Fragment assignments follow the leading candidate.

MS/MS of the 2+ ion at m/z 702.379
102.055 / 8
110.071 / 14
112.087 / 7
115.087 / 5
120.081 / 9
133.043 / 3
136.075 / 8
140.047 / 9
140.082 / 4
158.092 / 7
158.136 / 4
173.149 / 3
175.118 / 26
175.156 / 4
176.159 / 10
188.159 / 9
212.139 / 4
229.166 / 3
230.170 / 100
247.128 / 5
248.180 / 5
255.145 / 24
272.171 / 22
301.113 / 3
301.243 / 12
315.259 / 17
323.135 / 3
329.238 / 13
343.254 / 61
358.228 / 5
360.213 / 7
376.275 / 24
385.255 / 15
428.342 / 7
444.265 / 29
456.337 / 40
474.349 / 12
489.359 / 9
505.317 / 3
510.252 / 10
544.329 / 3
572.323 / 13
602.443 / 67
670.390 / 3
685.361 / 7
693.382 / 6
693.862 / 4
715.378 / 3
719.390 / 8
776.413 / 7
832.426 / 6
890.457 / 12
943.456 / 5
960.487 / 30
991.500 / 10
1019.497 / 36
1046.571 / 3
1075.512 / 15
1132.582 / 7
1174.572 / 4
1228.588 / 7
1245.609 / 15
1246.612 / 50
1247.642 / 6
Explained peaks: y1 = 175.118, y2 = 272.171, y3 = 385.255, y6 = 685.361, y7 = 832.426, y8 = 960.487, y9 = 1075.512, b1 = 329.238, b2 = 444.265, b3 = 572.323, b4 = 719.390, b5 = 776.413, b6 = 890.457, b7 = 1019.497, b8 = 1132.582, y1-NH3 = 158.092, y2-NH3 = 255.145, y8-NH3 = 943.456, a1 = 301.243, a3 = 544.329, a7 = 991.500, precursor-NH3++ = 693.862, internal GNE = 301.113, imm E = 102.055, imm R-NH3 = 112.087, imm F = 120.081, intact tag = 230.170
Best candidate: [TMT6plex]-VDQFGNEIPR
Reliability: 99%
Modified residues: a TMT 6/10/11-plex tag on the N-terminus | Elemental formula: C59[13C]4H99N16[15N]O19 | Theoretical neutral mass: 1402.7408 Da | Backbone bonds with an ion: 9 of 9 | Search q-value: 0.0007 | From protein: Thyroglobulin type-1 domain-containing protein (NEMVEDRAFT_v1g107566, A7S7C0) | Position in protein: 115-124 | Taxon: Nematostella vectensis | Measured neutral mass: 1402.743 Da | Termini: one end was not made by the enzyme | Order taken from the database: none

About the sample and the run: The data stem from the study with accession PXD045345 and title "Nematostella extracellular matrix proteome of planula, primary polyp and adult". Sample origin: Nematostella vectensis. The protease used was trypsin. The data come from Q Exactive.